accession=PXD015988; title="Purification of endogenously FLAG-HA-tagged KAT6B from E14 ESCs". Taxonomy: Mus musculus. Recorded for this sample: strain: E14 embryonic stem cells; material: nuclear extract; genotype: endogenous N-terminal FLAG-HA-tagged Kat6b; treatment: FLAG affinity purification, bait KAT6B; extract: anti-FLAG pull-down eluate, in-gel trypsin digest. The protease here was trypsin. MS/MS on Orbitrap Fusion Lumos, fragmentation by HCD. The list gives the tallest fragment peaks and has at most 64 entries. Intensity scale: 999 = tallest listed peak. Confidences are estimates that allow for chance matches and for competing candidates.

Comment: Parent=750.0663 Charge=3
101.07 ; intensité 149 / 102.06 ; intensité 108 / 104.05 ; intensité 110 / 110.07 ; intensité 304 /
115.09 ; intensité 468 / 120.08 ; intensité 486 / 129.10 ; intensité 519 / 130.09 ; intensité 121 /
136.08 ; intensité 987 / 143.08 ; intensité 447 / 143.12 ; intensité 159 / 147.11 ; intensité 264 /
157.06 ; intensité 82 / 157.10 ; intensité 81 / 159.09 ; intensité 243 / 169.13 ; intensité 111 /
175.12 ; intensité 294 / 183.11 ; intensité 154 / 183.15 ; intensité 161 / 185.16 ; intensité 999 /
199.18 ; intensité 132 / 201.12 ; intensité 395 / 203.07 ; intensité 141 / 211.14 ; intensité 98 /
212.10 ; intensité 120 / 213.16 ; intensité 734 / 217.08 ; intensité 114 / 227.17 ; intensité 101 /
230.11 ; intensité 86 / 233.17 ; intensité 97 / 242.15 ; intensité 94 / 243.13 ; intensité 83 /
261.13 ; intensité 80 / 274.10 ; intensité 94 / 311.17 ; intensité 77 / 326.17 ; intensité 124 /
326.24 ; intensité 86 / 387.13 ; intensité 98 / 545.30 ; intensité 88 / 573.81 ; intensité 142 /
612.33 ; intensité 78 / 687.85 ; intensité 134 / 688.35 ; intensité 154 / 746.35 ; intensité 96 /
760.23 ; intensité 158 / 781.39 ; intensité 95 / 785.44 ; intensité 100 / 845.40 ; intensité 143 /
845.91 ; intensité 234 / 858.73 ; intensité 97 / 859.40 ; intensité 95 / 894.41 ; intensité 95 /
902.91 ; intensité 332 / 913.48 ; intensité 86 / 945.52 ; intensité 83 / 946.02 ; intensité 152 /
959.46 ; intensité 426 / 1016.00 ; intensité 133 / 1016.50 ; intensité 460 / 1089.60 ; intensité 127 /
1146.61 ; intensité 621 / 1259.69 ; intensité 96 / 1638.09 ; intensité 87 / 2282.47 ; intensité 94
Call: AASEGLSLM(+15.99)LIGPEDVINFKK
Reliability: fairly confident
Modified residues: oxidation on M9
Molecular formula: C100H166N24O32S
Precursor error: -2.2 ppm
Explained intensity: 31%
Source protein: ATP-dependent RNA helicase DDX24 (Ddx24, Q9ESV0)
Organism: Mus musculus
Neutral mass: 2247.177 Da
Stretches of unproven order: G5-L10, P13-K20
Peak labels: 102.06 E immonium | 104.05 M immonium | 115.09 a_2 | 120.08 F immonium | 129.10 y_1-H2O | 130.09 y_1-NH3 | 143.08 b_2 | 147.11 y_1 | 212.10 b_3-H2O | 230.11 b_3 | 274.10 internal SEG | 545.30 y_9^2 | 573.81 y_10^2 | 945.52 y_17^2 | 946.02 y_17^2 iso1 | 1089.60 y_9 | 1146.61 y_10 | 1259.69 y_11